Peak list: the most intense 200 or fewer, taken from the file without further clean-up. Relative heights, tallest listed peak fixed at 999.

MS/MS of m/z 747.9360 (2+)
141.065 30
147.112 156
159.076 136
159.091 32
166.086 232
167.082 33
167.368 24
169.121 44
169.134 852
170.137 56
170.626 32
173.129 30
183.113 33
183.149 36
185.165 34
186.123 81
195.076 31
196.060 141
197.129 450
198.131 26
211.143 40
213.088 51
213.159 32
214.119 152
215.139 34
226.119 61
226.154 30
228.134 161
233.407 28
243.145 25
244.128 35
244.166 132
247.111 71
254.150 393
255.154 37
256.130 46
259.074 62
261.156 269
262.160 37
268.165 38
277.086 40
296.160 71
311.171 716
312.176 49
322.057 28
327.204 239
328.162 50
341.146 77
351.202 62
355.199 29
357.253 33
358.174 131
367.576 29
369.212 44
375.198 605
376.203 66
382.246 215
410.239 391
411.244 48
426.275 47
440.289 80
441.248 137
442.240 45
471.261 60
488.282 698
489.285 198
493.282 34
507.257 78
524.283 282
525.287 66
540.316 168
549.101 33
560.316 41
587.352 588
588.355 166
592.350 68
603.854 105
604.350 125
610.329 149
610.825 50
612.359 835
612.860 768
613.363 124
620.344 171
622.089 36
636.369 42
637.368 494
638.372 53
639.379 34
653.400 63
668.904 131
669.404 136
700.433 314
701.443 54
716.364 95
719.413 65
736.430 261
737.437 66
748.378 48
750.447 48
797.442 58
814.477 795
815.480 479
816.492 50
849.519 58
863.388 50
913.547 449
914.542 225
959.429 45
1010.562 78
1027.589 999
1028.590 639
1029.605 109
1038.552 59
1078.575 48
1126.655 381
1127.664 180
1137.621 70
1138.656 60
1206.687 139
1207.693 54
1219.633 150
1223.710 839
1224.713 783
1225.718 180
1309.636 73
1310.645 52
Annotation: 141.065 = b2-H2O, 147.112 = y1, 159.076 = b2, 169.134 = internal-PV-CO, 170.137 = internal-PV-CO iso1, 183.149 = internal-LP-CO, 185.165 = internal-IV-CO, 186.123 = internal-VN-CO, 197.129 = internal-PV, 198.131 = internal-PV iso1, 211.143 = internal-LP, 213.159 = internal-IV, 214.119 = internal-VN, 228.134 = internal-NI, 243.145 = y2-H2O, 244.128 = y2-NH3, 244.166 = a3, 254.150 = b3-H2O, 255.154 = b3-H2O iso1, 261.156 = y2, 262.160 = y2 iso1, 311.171 = internal-PVN, 312.176 = internal-PVN iso1, 327.204 = internal-VNI, 328.162 = internal-NVN, 351.202 = b4-H2O, 358.174 = y3-NH3, 369.212 = b4, 375.198 = y3, 376.203 = y3 iso1, 410.239 = internal-PVNV, 411.244 = internal-PVNV iso1, 440.289 = internal-NIVI, 441.248 = internal-NVNI, 471.261 = y4-NH3, 488.282 = y4, 489.285 = y4 iso1, 524.283 = internal-PVNVN, 525.287 = internal-PVNVN iso1, 587.352 = y5, 588.355 = y5 iso1, 612.359 = y11++, 612.860 = y11++ iso1, 613.363 = y11++ iso2, 637.368 = internal-PVNVNI, 638.372 = internal-PVNVNI iso1, 639.379 = internal-PVNVNI iso2, 668.904 = y12++, 669.404 = y12++ iso1, 700.433 = y6, 814.477 = y7, 815.480 = y7 iso1, 913.547 = y8, 1010.562 = y9-NH3, 1027.589 = y9, 1028.590 = y9 iso1, 1126.655 = y10, 1127.664 = y10 iso1, 1206.687 = y11-NH3, 1207.693 = y11-NH3 iso1, 1223.710 = y11, 1224.713 = y11 iso1, 1225.718 = y11 iso2
Proposed sequence: ASLPVNVNIVINNK
Reliability: 99%
Other contenders: none close
Modified residues: none; Chemical formula: C66H115N19O20; Calculated monoisotopic mass: 1493.8566 Da; Share of listed intensity explained: 79%; Backbone bonds with an ion: 12 of 13; Protein: L-glutamate gamma-semialdehyde dehydrogenase (B9G79_12515, A0A1Z3NA48); Taxon: Bdellovibrio bacteriovorus; Precursor neutral mass: 1493.857 Da

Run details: Conditions of this sample: organism: Bdellovibrio bacteriovorus; material: cells; extract: whole cell extract; method: Q Exactive, HCD, 120 min gradient. Protease for the digest: trypsin. Fragmentation was done with HCD.